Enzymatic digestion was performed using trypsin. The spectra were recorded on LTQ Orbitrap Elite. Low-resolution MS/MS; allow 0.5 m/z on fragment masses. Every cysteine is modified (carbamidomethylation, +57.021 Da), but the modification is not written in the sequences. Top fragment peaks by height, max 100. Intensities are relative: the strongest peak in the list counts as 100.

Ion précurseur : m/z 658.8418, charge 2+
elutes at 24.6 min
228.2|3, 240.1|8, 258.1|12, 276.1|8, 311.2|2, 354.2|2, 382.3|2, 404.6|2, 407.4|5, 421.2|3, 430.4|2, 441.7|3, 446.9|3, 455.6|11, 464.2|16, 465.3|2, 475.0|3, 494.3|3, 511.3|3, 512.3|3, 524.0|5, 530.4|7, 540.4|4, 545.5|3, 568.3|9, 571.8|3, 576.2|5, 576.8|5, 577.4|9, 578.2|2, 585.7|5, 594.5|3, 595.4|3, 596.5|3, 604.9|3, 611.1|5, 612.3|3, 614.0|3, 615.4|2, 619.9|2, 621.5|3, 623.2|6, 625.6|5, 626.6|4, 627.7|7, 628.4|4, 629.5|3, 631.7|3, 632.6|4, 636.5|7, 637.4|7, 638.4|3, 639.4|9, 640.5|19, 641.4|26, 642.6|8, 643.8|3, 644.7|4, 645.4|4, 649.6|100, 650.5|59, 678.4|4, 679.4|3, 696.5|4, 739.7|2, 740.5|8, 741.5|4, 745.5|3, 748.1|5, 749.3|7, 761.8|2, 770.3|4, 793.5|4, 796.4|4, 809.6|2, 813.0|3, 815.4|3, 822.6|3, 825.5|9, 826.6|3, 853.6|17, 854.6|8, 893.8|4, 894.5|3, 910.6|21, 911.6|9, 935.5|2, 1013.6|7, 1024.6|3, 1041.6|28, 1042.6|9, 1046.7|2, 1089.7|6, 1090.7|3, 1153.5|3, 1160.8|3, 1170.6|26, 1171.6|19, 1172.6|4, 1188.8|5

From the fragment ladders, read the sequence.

Since the precursor at m/z 658.8418 has charge 2+, its neutral mass is 1315.669 Da.

y series, C-terminal residue first, counted from water plus a proton (19.018):
y2 276.1: +257.1 = possibly A + W, or C(+57.02) + P, or E + K/Q, or R + T
y3 407.4: +131.3 = M
y4 464.2: +56.8 = G
y5 577.4: +113.2 = L/I
y6 678.4: +101.0 = T
y8 935.5: +257.1 = possibly A + W, or C(+57.02) + P, or E + K/Q, or R + T
y10 1089.7: +154.2 = possibly G + P
From the final y ion to the whole peptide (MH+): 227.0 = possibly A + R, or K/Q + V, or L/I + N

b fragments, read from the N-terminus, starting with one proton (1.007):
b2 228.2: +227.2 = possibly A + R, or K/Q + V, or L/I + N
b4 382.3: +154.1 = possibly G + P
b5 568.3: +186.0 = W
b6 639.4: +71.1 = A
b7 740.5: +101.1 = T
b8 853.6: +113.1 = L/I
b9 910.6: +57.0 = G
b10 1041.6: +131.0 = M
b11 1170.6: +129.0 = E
From the final b ion to the full peptide (MH+, water subtracted): 128.1 = K/Q

Reading, N- to C-terminus: [227.2 Da][154.1 Da]WATLGME(K/Q) (unresolved stretches are given as masses). Any L could be I.

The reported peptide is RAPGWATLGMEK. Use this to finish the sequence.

RA accounts for the 227.2 gap (calc. 227.138).
PG accounts for the 154.1 gap (calc. 154.074).
The whole peptide comes to 1315.671 Da, against 1315.669 measured.

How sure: 99%
Interpreted peaks:
228.2	b2
258.1	y2-H2O
276.1	y2
382.3	b4
407.4	y3
464.2	y4
465.3	y4 isotope
540.4	a5
568.3	b5
577.4	y5
578.2	y5 isotope
639.4	b6
649.6	prec-H2O++
678.4	y6
740.5	b7
741.5	b7 isotope
825.5	a8
853.6	b8
854.6	b8 isotope
910.6	b9
911.6	b9 isotope
935.5	y8
1024.6	b10-NH3
1041.6	b10
1042.6	b10 isotope
1089.7	y10
1090.7	y10 isotope
1170.6	b11
1171.6	b11 isotope